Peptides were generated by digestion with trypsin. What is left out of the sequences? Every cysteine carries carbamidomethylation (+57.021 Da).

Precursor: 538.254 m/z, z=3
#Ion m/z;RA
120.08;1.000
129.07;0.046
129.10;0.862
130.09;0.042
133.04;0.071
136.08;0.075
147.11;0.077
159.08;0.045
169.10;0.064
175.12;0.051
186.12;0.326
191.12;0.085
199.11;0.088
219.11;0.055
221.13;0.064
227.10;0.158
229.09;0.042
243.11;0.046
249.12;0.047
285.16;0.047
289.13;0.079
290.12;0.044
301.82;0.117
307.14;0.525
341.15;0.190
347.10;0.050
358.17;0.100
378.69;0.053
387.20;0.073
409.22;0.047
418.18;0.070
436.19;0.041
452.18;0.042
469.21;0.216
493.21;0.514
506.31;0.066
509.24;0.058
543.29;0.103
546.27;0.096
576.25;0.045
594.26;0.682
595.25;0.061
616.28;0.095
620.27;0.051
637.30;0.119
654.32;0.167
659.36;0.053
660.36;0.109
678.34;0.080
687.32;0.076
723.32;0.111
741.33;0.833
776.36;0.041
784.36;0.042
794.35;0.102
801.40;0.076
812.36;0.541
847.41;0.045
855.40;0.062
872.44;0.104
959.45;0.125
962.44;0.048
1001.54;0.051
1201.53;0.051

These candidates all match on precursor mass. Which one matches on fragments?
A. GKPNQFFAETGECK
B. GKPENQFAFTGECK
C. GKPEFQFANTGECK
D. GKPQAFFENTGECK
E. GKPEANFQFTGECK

B
Count the b and y ions that match: 6 for A, 13 for B, 7 for C, 6 for D and 9 for E.

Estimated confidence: 0.99
Labelled peaks: 120.08 -> immonium F, 129.10 -> y1-H2O, 130.09 -> y1-NH3, 133.04 -> immonium C(cam), 147.11 -> y1, 159.08 -> int. TG, 169.10 -> b2-NH3, 186.12 -> b2, 191.12 -> int. FA-CO, 199.11 -> int. PE-CO, 219.11 -> int. FA, 221.13 -> int. FT-CO, 227.10 -> int. PE, 243.11 -> int. NQ, 249.12 -> int. FT, 289.13 -> y2-H2O, 290.12 -> y2-NH3, 307.14 -> y2, 341.15 -> int. PEN, 347.10 -> int. GEC, 418.18 -> y3-H2O, 436.19 -> y3, 469.21 -> int. PENQ, 493.21 -> y4, 509.24 -> b5-NH3, 576.25 -> y5-H2O, 594.26 -> y5, 616.28 -> int. PENQF, 637.30 -> b6-NH3, 654.32 -> b6, 687.32 -> int. PENQFA, 723.32 -> y6-H2O, 741.33 -> y6, 784.36 -> b7-NH3, 794.35 -> y7-H2O, 801.40 -> b7, 812.36 -> y7, 855.40 -> b8-NH3, 872.44 -> b8, 959.45 -> y8, 1201.53 -> y10